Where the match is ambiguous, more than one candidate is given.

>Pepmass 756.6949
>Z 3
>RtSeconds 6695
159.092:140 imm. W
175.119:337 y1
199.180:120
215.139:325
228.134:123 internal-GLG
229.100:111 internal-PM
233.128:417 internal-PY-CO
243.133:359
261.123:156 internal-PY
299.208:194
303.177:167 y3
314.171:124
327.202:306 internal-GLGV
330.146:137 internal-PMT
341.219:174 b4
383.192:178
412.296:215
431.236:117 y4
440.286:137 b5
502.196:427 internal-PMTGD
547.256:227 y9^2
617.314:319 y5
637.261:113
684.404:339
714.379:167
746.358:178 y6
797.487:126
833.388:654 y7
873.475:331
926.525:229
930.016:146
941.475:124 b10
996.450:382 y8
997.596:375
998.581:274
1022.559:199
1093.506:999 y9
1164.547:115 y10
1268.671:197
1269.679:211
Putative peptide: IGLGVPMTGDYAPYSEWQGAR
ID confidence: 0.99
Mods: none | Elemental formula: C102H150N26O31S | Precursor mass error: -2.3 ppm | Explained intensity: 58% | Cleavages seen: 12 of 20 | Species: Ruegeria pomeroyi | Order not shown by the fragments: I1-G4, P6-D10, G19-A20

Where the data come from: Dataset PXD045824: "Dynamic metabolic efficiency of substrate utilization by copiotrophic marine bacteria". The study covers Alteromonas macleodii and Ruegeria pomeroyi DSS-3. The sample: strain: DSS-3; material: cells; medium: glucose + acetate. The proteins underwent trypsin digestion. The mass spectrometer was Orbitrap Fusion.